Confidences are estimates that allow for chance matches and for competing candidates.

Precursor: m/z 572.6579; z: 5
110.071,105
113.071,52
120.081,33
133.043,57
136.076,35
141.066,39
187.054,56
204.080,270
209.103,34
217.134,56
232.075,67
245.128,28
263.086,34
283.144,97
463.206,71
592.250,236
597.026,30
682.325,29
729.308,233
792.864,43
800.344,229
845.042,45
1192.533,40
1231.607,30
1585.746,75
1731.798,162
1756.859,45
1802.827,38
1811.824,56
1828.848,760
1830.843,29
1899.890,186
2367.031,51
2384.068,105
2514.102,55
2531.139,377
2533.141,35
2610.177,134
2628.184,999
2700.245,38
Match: C(+57.02)APFYNNRPWRPAEGQDAHEC(+57.02)QR
Posterior probability: 90%
Modifications: carbamidomethylation on C1 and carbamidomethylation on C21
Calculated monoisotopic mass: 2858.2514 Da
Error: +0.6 ppm
Intensity explained: 63%
Bonds covered: 7 of 22
What each peak is: Imm-H 110.071 | Imm-F 120.081 | a1 133.043 | Imm-Y 136.076 | a2 204.080 | internal AH 209.103 | internal PF-CO 217.134 | b2 232.075 | internal PF 245.128 | y3 463.206 | y4 592.250 | y5 729.308 | y6 800.344 | y19^2 1192.533 | y19-NH3 2367.031 | y19 2384.068 | y20-NH3 2514.102 | y20 2531.139 | y21-H2O 2610.177 | y21 2628.184

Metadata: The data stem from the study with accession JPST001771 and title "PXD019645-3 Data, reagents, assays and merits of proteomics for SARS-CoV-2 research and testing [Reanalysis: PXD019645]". Peptides were generated by digestion with trypsin. Data acquired on Orbitrap Fusion Lumos.